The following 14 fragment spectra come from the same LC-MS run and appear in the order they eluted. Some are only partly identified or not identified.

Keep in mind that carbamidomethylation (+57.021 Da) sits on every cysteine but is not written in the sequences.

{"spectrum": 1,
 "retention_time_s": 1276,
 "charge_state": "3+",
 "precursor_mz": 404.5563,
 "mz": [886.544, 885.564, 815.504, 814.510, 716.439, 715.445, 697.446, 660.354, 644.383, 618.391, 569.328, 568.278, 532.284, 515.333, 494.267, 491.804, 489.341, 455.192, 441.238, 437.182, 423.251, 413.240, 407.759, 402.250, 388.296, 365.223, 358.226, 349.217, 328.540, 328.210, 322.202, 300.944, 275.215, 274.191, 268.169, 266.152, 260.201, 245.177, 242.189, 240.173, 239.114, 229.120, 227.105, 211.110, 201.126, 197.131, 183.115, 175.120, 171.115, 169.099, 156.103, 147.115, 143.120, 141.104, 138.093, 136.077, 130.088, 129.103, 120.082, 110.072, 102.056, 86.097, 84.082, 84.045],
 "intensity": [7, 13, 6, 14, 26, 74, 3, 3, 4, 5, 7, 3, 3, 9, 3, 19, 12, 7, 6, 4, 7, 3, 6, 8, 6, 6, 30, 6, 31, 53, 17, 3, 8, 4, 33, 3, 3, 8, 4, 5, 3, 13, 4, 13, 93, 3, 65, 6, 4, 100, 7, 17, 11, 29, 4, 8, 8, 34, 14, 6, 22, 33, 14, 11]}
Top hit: HTESLELQVR
Assignment confidence: 90%
Explained peaks: y1 (175.120); y2 (274.191); y3 (402.250); y4 (515.333); y5 (644.383); b2 (239.114); b4 (455.192); b5 (568.278); b4-H2O (437.182); immonium E-H2O (84.045); immonium L/I (86.097); immonium E (102.056); immonium H (110.072)

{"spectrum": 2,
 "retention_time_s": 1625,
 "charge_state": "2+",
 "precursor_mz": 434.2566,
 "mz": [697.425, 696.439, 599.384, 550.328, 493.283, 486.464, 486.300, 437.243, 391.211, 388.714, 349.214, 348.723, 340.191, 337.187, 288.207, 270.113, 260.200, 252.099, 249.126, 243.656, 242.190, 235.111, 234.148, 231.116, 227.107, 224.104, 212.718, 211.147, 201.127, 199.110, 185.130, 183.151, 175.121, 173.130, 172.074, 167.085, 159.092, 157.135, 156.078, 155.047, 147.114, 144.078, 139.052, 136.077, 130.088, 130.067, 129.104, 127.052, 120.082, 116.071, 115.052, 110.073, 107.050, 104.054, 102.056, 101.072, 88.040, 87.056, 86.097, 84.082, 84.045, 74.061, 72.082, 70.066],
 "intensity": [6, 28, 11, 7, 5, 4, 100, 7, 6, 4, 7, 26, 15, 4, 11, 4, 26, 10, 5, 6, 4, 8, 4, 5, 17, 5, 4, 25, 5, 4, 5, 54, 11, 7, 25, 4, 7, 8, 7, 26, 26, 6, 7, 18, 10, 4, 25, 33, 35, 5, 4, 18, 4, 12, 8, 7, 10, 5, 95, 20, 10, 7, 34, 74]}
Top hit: GNPLPELK
Assignment confidence: 99%
Explained peaks: y1 (147.114); y2 (260.200); y4 (486.300); y4++ (243.656); y5 (599.384); y6 (696.439); y6++ (348.723); b2 (172.074); y1-H2O (129.104); y1-NH3 (130.088); y2-H2O (242.190); b2-NH3 (155.047); b3-NH3 (252.099); a2 (144.078); PL-CO internal (183.151); PE-CO internal (199.110); PL internal (211.147); PE internal (227.107); LPE internal (340.191); PLPE internal (437.243); PLPEL internal (550.328); immonium P (70.066); immonium E-H2O (84.045); immonium K-NH3 (84.082); immonium L/I (86.097); immonium N (87.056); immonium E (102.056)

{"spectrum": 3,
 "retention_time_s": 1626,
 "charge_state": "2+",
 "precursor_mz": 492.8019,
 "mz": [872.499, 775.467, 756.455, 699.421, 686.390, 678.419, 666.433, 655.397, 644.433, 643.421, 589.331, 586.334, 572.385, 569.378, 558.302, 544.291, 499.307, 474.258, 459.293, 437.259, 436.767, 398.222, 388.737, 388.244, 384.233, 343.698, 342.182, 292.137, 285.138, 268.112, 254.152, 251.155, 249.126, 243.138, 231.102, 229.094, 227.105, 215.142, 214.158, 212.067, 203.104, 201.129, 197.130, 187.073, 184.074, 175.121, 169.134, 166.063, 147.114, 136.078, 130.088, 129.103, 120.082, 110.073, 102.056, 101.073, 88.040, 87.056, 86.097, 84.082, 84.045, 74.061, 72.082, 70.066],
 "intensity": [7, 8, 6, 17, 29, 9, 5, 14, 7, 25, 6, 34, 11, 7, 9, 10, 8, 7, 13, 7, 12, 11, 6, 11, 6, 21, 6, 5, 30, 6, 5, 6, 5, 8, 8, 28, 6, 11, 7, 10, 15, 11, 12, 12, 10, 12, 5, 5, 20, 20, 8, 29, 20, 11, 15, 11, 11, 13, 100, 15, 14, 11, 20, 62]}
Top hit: NNIALAQIK
Assignment confidence: 99%
Explained peaks: y1 (147.114); y4 (459.293); y5 (572.385); y6 (643.421); b2 (229.094); b3 (342.182); y1-H2O (129.103); y1-NH3 (130.088); b2-NH3 (212.067); a1 (87.056); immonium Q-NH3 (84.045); immonium K-NH3 (84.082); immonium L/I (86.097); immonium Q (101.073)

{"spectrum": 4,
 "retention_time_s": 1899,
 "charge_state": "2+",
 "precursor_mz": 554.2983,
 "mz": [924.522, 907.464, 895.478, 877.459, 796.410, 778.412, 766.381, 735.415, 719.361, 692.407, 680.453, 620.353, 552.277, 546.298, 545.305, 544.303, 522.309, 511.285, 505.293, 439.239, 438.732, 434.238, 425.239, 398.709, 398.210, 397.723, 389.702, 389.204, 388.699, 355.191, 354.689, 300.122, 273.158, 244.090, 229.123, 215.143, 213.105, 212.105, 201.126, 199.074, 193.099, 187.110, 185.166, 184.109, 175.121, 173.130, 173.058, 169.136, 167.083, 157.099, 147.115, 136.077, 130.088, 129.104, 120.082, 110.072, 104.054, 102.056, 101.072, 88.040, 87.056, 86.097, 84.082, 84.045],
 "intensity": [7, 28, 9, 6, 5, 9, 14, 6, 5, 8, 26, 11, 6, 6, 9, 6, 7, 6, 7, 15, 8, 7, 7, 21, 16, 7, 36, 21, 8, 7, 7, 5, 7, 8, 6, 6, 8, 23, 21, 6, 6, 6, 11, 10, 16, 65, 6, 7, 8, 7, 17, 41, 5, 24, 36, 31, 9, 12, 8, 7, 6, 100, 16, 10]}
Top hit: SIGDMVTGTVK
Assignment confidence: 65%
Explained peaks: y1 (147.115); y7 (735.415); y9 (907.464); b2 (201.126); y1-H2O (129.104); y1-NH3 (130.088); a2 (173.130); immonium K-NH3 (84.082); immonium L/I (86.097); immonium D (88.040); immonium M (104.054)

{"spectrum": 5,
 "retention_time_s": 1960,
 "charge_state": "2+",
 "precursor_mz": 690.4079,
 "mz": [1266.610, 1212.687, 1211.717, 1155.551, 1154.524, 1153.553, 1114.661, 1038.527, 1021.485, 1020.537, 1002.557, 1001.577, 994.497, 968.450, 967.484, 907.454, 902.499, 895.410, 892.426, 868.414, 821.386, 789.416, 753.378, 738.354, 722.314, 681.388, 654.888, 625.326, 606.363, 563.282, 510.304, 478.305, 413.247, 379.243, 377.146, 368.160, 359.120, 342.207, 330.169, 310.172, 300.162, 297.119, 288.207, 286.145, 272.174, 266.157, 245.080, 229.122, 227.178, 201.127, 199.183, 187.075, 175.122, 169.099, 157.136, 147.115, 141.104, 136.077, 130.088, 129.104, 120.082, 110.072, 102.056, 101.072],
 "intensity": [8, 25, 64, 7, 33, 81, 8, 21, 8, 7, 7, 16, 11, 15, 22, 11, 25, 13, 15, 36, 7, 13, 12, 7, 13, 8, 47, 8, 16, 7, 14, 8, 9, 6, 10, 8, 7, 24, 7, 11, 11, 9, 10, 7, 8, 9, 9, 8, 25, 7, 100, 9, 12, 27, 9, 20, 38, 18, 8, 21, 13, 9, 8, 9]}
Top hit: APPLVIKEDELR
Assignment confidence: 99%
Explained peaks: y1 (175.122); y2 (288.207); y6 (789.416); y7 (902.499); y8 (1001.577); y9 (1114.661); y10 (1211.717); y10++ (606.363); y11++ (654.888); b2 (169.099); b3 (266.157); b4 (379.243); b5 (478.305); a2 (141.104); immonium E (102.056)

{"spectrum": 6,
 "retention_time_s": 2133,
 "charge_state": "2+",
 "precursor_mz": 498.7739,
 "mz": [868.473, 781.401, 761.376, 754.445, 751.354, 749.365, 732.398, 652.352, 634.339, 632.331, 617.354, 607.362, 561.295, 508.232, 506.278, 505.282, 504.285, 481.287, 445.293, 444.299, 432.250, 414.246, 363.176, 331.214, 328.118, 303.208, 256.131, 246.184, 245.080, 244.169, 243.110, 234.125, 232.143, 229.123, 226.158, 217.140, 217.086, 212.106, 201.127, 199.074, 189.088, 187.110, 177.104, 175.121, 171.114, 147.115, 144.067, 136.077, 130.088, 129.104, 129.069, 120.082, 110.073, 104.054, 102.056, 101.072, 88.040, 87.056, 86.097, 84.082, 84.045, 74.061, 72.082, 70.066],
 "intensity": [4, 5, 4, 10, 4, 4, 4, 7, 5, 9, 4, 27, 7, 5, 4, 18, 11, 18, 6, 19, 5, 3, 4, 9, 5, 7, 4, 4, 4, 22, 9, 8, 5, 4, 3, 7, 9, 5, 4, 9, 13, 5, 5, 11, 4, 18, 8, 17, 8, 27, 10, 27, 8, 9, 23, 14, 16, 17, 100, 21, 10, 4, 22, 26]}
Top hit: GANFYIVGR
Assignment confidence: 95%
Explained peaks: y1 (175.121); y2 (232.143); y3 (331.214); y4 (444.299); y5 (607.362); y6 (754.445); y7 (868.473); b2 (129.069); b3 (243.110); a2 (101.072); immonium V (72.082); immonium L/I (86.097); immonium N (87.056); immonium F (120.082); immonium Y (136.077)

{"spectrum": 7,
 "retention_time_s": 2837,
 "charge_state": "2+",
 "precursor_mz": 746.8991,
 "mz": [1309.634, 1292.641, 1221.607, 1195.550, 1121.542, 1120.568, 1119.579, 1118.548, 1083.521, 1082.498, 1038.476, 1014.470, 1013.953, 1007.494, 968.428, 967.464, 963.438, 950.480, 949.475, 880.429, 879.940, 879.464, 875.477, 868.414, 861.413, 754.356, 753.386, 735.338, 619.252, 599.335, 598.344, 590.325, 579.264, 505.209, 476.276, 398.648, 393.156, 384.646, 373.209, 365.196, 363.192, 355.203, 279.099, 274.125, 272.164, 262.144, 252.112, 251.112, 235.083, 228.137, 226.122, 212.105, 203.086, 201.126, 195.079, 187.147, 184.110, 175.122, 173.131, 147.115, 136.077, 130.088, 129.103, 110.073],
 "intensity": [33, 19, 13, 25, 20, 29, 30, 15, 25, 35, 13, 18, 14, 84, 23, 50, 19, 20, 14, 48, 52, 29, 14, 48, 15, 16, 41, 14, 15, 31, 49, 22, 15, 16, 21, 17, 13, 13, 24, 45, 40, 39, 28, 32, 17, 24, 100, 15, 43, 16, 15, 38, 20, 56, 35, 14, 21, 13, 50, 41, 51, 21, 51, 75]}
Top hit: SIATIGSTCDLNLK
Assignment confidence: 85%
Explained peaks: y1 (147.115); y8 (950.480); y9 (1007.494); y10 (1120.568); y11 (1221.607); y12 (1292.641); b2 (201.126); b3 (272.164); b4 (373.209); y1-H2O (129.103); y1-NH3 (130.088); b4-H2O (355.203); a2 (173.131)

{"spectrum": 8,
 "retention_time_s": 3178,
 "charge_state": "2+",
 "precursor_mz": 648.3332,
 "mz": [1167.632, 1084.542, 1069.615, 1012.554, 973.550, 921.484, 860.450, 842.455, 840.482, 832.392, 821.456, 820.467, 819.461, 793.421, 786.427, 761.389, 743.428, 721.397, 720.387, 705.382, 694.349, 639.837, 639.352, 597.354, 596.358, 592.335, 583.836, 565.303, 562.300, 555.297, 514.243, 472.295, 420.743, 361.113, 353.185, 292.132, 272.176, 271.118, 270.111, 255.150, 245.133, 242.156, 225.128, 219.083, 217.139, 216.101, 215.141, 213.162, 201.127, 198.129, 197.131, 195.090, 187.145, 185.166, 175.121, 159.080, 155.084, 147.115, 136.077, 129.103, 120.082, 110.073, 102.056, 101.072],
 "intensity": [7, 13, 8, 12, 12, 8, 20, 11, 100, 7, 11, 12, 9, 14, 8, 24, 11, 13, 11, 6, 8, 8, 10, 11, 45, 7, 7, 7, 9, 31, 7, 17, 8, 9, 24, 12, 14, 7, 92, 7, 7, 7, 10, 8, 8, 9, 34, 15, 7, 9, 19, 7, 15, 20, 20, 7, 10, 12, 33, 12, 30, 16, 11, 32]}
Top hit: DAPGDPFPLNPR
Assignment confidence: 99%
Explained peaks: y1 (175.121); y2 (272.176); y5 (596.358); y6 (743.428); y7 (840.482); y7++ (420.743); y10++ (555.297); y2-NH3 (255.150); a2 (159.080); PGD internal (270.111); immonium F (120.082)

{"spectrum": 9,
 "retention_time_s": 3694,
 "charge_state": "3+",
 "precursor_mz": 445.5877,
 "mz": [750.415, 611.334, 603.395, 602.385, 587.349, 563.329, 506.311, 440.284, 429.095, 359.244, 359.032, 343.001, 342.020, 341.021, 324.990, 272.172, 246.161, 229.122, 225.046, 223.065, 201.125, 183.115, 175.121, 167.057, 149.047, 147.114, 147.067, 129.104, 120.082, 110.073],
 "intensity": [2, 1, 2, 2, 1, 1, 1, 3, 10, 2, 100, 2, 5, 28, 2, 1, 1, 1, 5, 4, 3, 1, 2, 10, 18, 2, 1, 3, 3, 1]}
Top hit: LDLDKYVEIAR
Assignment confidence: 90%
Explained peaks: y1 (175.121); y2 (246.161); y3 (359.244); y5 (587.349); y6 (750.415); y10++ (611.334); b2 (229.122); a2 (201.125)

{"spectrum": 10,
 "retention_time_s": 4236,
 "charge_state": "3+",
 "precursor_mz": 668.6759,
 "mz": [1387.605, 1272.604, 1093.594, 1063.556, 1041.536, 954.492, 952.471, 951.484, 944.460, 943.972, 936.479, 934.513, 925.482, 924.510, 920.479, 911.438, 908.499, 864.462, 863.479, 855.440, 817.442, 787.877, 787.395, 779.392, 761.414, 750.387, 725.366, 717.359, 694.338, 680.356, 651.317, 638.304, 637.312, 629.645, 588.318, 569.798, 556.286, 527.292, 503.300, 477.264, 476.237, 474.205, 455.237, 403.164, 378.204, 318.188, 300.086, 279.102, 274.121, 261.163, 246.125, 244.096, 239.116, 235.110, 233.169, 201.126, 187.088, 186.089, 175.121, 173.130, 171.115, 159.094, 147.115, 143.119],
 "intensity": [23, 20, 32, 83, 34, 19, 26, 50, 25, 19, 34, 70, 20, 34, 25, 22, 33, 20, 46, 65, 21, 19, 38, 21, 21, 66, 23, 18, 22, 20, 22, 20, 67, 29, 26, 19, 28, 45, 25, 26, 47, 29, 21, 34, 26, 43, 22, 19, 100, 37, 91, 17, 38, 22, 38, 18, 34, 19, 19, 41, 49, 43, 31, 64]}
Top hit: AVFLWDSGSSVGEITGHNK
Assignment confidence: 99%
Explained peaks: y1 (147.115); y4 (455.237); y5 (556.286); y8 (855.440); y9 (954.492); y10 (1041.536); y13 (1272.604); y14++ (694.338); b2 (171.115); y9-H2O (936.479); a2 (143.119); immonium W (159.094)

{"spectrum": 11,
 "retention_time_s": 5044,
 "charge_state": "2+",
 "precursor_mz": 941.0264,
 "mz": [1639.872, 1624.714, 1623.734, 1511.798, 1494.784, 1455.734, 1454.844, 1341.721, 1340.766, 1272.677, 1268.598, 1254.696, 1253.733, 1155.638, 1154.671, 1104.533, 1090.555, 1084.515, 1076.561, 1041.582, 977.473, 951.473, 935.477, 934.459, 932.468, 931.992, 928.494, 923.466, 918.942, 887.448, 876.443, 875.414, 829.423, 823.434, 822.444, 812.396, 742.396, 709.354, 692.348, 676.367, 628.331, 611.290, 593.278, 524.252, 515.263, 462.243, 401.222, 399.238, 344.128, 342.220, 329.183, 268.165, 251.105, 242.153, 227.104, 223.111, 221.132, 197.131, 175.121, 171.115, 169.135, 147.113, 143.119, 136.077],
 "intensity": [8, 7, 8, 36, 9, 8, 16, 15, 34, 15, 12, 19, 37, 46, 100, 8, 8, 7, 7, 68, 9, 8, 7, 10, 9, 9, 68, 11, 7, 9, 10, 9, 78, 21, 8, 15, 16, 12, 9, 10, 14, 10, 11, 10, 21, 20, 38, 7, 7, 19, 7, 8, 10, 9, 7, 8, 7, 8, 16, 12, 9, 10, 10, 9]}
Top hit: GLAGAGNSVLLVSNLNPER
Assignment confidence: 99%
Explained peaks: y1 (175.121); y3 (401.222); y4 (515.263); y6 (742.396); y7 (829.423); y8 (928.494); y9 (1041.582); y10 (1154.671); y11 (1253.733); y12 (1340.766); y16 (1639.872); b2 (171.115); b3 (242.153); y7-NH3 (812.396); y14-NH3 (1494.784); b7-NH3 (524.252); b8-NH3 (611.290); b10-H2O (822.444); b10-NH3 (823.434); a2 (143.119); PE internal (227.104)

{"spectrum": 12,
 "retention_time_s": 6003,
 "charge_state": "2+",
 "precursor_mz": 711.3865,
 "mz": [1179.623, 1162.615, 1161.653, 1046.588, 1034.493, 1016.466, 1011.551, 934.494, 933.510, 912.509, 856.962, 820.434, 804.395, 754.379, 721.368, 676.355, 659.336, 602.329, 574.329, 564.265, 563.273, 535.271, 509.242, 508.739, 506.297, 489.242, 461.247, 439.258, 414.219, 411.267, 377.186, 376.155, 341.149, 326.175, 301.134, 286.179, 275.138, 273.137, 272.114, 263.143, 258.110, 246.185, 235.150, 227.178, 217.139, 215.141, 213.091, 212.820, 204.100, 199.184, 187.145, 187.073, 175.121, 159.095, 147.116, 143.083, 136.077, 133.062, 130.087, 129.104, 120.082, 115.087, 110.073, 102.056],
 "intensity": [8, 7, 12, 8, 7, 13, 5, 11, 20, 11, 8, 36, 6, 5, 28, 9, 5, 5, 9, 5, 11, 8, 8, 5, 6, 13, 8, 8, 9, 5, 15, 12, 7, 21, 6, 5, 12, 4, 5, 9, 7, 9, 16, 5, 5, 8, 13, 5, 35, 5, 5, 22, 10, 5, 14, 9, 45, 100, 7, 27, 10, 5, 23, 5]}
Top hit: YPDLIVGAFGVDR
Assignment confidence: 70%
Explained peaks: y1 (175.121); y7 (721.368); y8 (820.434); y9 (933.510); y10 (1046.588); y11 (1161.653); b3 (376.155); b4 (489.242); b5 (602.329); a4 (461.247); a5 (574.329); PDL internal (326.175); PDLI internal (439.258); immonium F (120.082); immonium Y (136.077)

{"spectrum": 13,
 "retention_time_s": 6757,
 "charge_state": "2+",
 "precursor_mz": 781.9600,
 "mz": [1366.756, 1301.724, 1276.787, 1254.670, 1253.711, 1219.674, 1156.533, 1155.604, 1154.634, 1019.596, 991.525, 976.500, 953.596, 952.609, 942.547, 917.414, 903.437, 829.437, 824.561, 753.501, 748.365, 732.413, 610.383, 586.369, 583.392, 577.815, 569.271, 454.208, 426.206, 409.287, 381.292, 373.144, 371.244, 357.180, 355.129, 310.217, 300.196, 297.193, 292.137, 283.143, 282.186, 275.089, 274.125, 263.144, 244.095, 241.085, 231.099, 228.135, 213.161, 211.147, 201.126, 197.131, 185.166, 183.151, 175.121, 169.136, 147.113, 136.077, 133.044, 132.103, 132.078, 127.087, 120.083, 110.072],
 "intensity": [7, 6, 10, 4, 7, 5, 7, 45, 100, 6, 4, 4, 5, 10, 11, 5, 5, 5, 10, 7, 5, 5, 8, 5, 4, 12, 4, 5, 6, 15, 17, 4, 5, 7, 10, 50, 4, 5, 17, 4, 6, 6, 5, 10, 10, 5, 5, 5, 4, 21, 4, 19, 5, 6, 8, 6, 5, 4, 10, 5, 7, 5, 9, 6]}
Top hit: VPLVPDLQDVAQLR
Assignment confidence: 99%
Explained peaks: y1 (175.121); y5 (586.369); y8 (942.547); y10 (1154.634); y10++ (577.815); y11 (1253.711); y12 (1366.756); y13++ (732.413); b2 (197.131); b3 (310.217); b4 (409.287); a2 (169.136); a4 (381.292); DLQ internal (357.180)

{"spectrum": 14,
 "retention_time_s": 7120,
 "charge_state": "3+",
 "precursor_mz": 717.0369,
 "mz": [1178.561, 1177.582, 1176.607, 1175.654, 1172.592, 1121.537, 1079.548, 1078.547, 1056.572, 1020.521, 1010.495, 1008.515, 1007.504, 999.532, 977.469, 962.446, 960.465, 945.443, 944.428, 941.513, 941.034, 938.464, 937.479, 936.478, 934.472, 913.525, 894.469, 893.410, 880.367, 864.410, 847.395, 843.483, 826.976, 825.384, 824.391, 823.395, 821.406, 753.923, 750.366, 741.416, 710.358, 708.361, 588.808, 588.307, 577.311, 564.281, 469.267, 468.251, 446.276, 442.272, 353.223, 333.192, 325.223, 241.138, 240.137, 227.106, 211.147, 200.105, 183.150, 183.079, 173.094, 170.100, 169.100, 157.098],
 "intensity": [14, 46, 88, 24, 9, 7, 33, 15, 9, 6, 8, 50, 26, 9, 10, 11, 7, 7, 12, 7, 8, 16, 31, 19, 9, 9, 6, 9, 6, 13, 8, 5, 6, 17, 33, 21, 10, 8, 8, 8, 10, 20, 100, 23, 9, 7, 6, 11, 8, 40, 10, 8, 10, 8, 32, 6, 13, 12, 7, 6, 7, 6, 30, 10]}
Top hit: EAVEKEFEPLLNWMK(+43.01)DK
Assignment confidence: 20%
Also possible: EAVEKEFEPLLNWMKDK(+43.01) (confidence 15%)
The doubt is over which residue is modified.
Explained peaks (top candidate): y4 (564.281); y5 (750.366); y6 (864.410); y7 (977.469); y16++ (1010.495); b8 (962.446); b10 (1172.592); y7-NH3 (960.465); b2-H2O (183.079); b8-H2O (944.428); a2 (173.094)

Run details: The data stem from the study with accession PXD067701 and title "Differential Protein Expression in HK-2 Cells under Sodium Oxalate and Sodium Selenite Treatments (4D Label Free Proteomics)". Organism(s): Homo sapiens. Experimental condition: strain: HK-2; material: cells. Protease: trypsin. The fragmentation method was HCD, and the measurements were made on Q Exactive.